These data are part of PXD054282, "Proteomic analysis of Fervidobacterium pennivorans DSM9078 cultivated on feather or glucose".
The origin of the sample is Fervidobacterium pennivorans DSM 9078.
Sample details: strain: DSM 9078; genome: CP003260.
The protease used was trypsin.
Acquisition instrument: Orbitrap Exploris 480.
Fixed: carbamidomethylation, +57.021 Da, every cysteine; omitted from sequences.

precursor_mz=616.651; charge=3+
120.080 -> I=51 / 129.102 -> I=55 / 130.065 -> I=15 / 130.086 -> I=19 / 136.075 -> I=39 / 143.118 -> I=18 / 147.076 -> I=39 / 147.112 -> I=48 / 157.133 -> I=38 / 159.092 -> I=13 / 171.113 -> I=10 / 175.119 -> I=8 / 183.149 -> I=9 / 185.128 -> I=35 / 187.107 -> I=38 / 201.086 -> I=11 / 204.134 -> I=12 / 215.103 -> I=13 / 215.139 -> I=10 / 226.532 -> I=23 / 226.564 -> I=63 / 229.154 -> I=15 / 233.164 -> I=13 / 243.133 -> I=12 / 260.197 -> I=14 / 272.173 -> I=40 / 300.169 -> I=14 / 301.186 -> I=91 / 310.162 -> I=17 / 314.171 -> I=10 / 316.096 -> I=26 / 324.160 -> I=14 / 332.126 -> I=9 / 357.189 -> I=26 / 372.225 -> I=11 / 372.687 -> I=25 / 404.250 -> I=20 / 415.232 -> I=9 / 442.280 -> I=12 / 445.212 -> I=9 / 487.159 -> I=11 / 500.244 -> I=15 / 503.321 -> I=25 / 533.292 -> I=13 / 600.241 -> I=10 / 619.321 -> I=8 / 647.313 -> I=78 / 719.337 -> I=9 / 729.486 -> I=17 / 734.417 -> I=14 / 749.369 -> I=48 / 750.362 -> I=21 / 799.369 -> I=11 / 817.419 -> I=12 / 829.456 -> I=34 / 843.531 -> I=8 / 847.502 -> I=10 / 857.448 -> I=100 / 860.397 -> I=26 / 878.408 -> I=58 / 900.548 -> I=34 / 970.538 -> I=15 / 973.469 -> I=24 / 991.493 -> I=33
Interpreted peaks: 147.112 y(1)+, 260.197 y(2)+, 404.250 y(4)+, 533.292 y(5)+, 749.369 y(7)+, 878.408 y(8)+, 991.493 y(9)+, 817.419 y(14)++, 215.103 b(2)+, 500.244 b(4)+, 647.313 b(5)+, 324.160 b(5)++, 372.687 b(6)++, 857.448 b(7)+, 970.538 b(8)+, 129.102 y(1)-H2O+, 130.086 y(1)-NH3+, 860.397 y(8)-H2O+, 187.107 a(2)+, 619.321 a(5)+, 829.456 a(7)+, 143.118 internal-GI-CO, 171.113 internal-GI, 215.139 internal-IE-CO, 243.133 internal-IE, 120.080 imm(F)
Ranked matches: {"DVERFPIIETDESGIK": 0.99}
Modified residues: none
Formula: C81H130N20O29
Theoretical neutral mass: 1846.9313 Da
Matched intensity: 50%
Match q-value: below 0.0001
Protein match: Beta sliding clamp (Ferpe_1608, H9UDS4)
Protein's organism: Fervidobacterium pennivorans
Observed mass: 1846.931 Da
Termini: one end was not made by the enzyme